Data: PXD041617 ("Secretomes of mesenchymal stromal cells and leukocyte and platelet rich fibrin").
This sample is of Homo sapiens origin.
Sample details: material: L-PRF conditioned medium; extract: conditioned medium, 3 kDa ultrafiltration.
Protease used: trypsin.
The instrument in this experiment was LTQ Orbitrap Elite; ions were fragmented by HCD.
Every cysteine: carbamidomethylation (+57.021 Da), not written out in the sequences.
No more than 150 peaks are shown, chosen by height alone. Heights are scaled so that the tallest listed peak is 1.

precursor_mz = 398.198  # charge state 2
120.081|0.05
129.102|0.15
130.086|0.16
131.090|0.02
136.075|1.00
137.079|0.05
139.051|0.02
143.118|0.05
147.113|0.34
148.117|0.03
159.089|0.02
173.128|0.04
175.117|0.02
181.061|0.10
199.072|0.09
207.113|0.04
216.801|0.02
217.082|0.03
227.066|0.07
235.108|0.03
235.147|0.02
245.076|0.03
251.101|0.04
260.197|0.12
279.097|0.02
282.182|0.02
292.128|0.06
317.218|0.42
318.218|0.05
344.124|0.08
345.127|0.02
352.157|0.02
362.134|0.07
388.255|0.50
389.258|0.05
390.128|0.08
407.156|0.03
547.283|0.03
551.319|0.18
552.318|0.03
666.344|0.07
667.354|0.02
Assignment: EDYAGLK
Chance of being right: 99%
Mods: none
Backbone bonds with an ion: 6 of 6
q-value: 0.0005
Protein match: Glutathione S-transferase omega-1 (GSTO1, P78417)
Position in protein: 137-143
Protein's organism: Homo sapiens
Neutral mass: 794.381 Da
Explained peaks: y1-H2O at 129.102 | y1-NH3 at 130.086 | y1-NH3 M+1 at 131.090 | immonium Y at 136.075 | immonium Y M+1 at 137.079 | y1 at 147.113 | y1 M+1 at 148.117 | YA-CO internal at 207.113 | a2 at 217.082 | b2-H2O at 227.066 | YA internal at 235.108 | b2 at 245.076 | DY-CO internal at 251.101 | y2 at 260.197 | DY internal at 279.097 | YAG internal at 292.128 | y3 at 317.218 | y4 at 388.255 | y4 M+1 at 389.258 | b3-H2O at 390.128 | DYAG internal at 407.156 | y5 at 551.319 | y5 M+1 at 552.318 | y6 at 666.344 | y6 M+1 at 667.354